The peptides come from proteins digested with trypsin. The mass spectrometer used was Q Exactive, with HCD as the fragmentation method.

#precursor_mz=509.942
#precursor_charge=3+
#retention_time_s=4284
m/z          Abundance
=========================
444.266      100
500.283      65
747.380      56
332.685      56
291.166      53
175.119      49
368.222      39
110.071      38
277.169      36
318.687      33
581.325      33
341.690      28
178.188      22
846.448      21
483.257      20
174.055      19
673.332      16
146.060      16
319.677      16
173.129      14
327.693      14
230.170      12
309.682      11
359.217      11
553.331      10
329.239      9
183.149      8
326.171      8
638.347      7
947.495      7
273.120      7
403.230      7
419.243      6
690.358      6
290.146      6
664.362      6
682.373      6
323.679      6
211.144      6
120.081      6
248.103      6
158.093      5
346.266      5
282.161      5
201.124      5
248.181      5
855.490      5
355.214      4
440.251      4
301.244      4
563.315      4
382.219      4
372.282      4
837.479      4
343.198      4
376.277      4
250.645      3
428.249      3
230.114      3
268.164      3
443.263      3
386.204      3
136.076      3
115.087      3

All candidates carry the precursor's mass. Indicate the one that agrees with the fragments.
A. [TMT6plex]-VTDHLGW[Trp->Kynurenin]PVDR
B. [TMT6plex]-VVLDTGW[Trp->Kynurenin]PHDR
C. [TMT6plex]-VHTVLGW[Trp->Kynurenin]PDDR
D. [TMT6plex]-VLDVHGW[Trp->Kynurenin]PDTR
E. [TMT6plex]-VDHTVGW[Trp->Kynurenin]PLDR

E

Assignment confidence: good, 90%
Marked peaks:
m/z 444.266: b2
m/z 500.283: y4
m/z 747.380: y6
m/z 332.685: b4-H2O++
m/z 291.166: b3++
m/z 175.119: y1
m/z 110.071: imm(H)
m/z 581.325: b3
m/z 341.690: b4++
m/z 846.448: y7
m/z 483.257: y4-NH3
m/z 673.332: y5-NH3
m/z 173.129: internal-TV-CO
m/z 230.170: intact tag
m/z 553.331: a3
m/z 329.239: b1
m/z 183.149: internal-PL-CO
m/z 326.171: internal-PLD
m/z 947.495: y8
m/z 273.120: y2-NH3
m/z 403.230: y3
m/z 690.358: y5
m/z 290.146: y2
m/z 664.362: b4-H2O
m/z 682.373: b4
m/z 211.144: internal-PL
m/z 248.103: internal-GW[Trp->Kynurenin]
m/z 158.093: y1-NH3
m/z 282.161: b3-H2O++
m/z 201.124: internal-TV
m/z 301.244: a1
m/z 563.315: b3-H2O
m/z 382.219: b5-H2O++
m/z 250.645: y4++
m/z 386.204: y3-NH3